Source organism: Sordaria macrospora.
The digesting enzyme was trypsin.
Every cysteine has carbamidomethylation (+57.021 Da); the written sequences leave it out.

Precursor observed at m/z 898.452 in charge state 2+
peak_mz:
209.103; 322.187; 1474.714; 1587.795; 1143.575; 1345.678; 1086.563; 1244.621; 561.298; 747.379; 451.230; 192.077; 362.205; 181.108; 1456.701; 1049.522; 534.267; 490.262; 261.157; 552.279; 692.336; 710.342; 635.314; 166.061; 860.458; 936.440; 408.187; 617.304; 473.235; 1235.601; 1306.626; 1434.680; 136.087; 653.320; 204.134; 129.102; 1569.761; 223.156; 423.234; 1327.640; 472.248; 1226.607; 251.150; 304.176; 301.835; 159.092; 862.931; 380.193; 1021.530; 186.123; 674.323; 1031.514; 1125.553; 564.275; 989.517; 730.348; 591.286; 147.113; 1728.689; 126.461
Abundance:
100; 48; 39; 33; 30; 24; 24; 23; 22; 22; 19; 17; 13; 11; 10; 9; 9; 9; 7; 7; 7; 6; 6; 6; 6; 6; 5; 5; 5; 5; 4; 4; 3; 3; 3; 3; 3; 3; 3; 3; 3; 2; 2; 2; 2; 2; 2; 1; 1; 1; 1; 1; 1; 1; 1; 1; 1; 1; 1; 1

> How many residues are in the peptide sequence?
Its length is 17 residues.

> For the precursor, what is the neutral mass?
Computed: 1794.889 Da. Method: (m/z − 1.00728) × 2.

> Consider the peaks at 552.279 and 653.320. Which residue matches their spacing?
Between the peaks lies a gap of 101.041, matching threonine (T), for which the residue mass is 101.048.

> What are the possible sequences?
1. AHIETTGPEIWAQTGGK - 0.99

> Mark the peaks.
129.102,y1-H2O
147.113,y1
159.092,Imm-W
181.108,a2
186.123,y2-H2O
204.134,y2
209.103,b2
223.156,HI-CO internal
251.150,HI internal
261.157,y3
304.176,b3-H2O
322.187,b3
362.205,y4
380.193,HIE internal
423.234,a4
451.230,b4
472.248,y5-H2O
473.235,y5-NH3
490.262,y5
534.267,b5-H2O
552.279,b5
561.298,y6
635.314,b6-H2O
653.320,b6
692.336,b7-H2O
710.342,b7
730.348,y7-NH3
747.379,y7
860.458,y8
862.931,y16++
936.440,b9
989.517,y9
1021.530,a10
1031.514,b10-H2O
1049.522,b10
1086.563,y10
1125.553,y11-H2O
1143.575,y11
1226.607,y12-H2O
1235.601,b11
1244.621,y12
1306.626,b12
1327.640,y13-H2O
1345.678,y13
1434.680,b13
1456.701,y14-H2O
1474.714,y14
1569.761,y15-H2O
1587.795,y15